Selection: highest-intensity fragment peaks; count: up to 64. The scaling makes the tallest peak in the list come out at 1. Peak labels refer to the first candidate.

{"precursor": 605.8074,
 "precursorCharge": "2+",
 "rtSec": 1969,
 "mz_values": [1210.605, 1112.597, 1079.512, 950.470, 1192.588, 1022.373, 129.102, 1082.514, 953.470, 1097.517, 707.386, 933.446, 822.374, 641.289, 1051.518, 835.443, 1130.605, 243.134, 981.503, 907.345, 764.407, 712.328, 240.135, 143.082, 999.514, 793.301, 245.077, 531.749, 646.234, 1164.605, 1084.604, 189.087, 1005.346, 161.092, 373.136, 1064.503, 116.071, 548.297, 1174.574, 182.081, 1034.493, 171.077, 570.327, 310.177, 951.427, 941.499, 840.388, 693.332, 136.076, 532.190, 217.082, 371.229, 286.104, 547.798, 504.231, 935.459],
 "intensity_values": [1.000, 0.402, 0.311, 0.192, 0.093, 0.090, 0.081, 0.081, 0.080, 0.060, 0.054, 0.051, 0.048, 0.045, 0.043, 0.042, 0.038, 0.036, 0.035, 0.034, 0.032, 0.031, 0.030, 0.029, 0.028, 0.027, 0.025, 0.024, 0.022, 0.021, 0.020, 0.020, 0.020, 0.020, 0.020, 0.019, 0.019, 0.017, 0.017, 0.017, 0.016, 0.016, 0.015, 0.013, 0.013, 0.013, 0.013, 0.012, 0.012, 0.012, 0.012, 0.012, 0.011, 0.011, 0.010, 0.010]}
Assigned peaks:
y5 504.231
y6 +H 641.289
y7 +A 712.328
y8 +Q 840.388
y9 +L 953.470
y10 +E 1082.514
b3 +KEL 371.229
b5 +QA 570.327
b6 +H 707.386
b7 +G 764.407
b8 +A 835.443
b9 +D 950.470
b10 +E 1079.512
y2-18 243.134
y8-18 822.374
y9-18 935.459
y10-18 1064.503
b2-18 240.135
b9-17 933.446
b10-17(2+) 531.749
a10 1051.518
p 1210.605
int(GADE) 373.136
Match: KELQAHGADEL (confidence 0.99)
Modified residues: none | Calculated mass: 1209.5990 Da | Mass error: +1.1 ppm | Intensity explained: 63% | Bonds covered: 10 of 10 | Source protein: Actin-related protein 2/3 complex subunit 2 (ARPC2, O15144) | Position in protein: 65-75 | Organism: Homo sapiens | Neutral mass: 1209.600 Da

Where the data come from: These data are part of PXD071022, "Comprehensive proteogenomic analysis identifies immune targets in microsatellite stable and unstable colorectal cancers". Sample: Homo sapiens. Recorded for this sample: material: primary tumor tissue (colon); clinical group: colorectal adenocarcinoma; extract: HLA class I peptides (W6/32 immunoprecipitation). The peptides were analyzed without enzymatic digestion. MS used: Orbitrap Ascend.